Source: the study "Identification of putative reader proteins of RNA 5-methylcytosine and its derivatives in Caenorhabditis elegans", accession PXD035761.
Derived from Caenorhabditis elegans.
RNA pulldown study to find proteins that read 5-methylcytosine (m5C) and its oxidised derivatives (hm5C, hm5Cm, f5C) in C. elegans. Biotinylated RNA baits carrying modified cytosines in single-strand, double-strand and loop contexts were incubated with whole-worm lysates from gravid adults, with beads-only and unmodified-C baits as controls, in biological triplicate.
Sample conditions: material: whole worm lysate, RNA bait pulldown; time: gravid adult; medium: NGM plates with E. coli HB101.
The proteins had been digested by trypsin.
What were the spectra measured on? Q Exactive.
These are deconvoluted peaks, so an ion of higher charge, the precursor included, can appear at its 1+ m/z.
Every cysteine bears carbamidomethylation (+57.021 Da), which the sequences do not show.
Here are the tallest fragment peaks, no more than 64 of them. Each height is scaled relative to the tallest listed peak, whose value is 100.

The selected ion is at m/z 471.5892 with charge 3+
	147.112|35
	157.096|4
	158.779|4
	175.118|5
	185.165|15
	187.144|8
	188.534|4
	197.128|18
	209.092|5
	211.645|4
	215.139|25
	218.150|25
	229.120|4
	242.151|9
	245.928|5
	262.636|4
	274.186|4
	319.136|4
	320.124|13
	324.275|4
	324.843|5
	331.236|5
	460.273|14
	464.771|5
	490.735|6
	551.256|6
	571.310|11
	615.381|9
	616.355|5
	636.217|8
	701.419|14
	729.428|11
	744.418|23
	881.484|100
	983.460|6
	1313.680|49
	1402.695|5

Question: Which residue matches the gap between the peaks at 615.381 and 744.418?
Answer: The spacing comes out at 129.037. That corresponds to glutamate (E), residue mass 129.043.

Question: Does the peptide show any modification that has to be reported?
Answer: No, there is none to report.

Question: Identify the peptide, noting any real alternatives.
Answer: VGDFIHEGVQIAK
Reliability: 0.99

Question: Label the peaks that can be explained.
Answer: 881.484 is y8 | 1313.680 is y12 | 147.112 is y1 | 218.150 is y2 | 744.418 is y7 | 320.124 is int(GDF) | 615.381 is y6 | 242.151 is int(QI) | 331.236 is y3 | 157.096 is b2

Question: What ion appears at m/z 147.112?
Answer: m/z 147.112 is y1: the last residue (K), charge 1+.